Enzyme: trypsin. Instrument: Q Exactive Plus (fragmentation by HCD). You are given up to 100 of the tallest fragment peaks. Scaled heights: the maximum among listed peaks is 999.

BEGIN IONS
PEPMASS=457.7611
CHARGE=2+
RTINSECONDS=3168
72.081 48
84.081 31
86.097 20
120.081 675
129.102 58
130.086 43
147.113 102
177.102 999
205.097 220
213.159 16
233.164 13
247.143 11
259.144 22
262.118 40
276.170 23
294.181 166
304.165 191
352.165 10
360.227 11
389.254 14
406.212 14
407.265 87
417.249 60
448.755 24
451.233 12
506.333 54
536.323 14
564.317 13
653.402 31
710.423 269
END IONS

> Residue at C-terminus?
K, that is, lysine.

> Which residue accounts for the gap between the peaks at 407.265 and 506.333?
A residue mass of 99.068, that of valine (V), matches the observed gap of 99.068.

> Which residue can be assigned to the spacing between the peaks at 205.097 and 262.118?
Gap of 57.021 observed, consistent with residue mass 57.021 for glycine (G).

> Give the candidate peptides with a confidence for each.
GFGFVLFK
Reliability: very high

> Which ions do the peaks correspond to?
a2: 177.10
imm. F: 120.08
y6: 710.42
b2: 205.10
int(GFV): 304.17
y2: 294.18
y1: 147.11
y3: 407.27
int(GFVL): 417.25
y1-H2O: 129.10
y4: 506.33
imm. V: 72.08
y1-NH3: 130.09
b3: 262.12
imm. K-NH3: 84.08
y5: 653.40
precursor-H2O^2: 448.76
y2-H2O: 276.17
imm. L/I: 86.10
int(VL): 213.16
y3-H2O: 389.25
int(FGFV): 451.23
int(FV): 247.14
int(FVL): 360.23
int(FGF): 352.17

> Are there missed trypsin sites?
No missed cleavages.

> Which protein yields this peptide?
Heterogeneous nuclear ribonucleoprotein D-like (HNRNPDL, O14979), residues 190 to 197; it is shared, with other genes numbering 1.

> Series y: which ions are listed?
y1, y2, y3, y4, y5 and y6.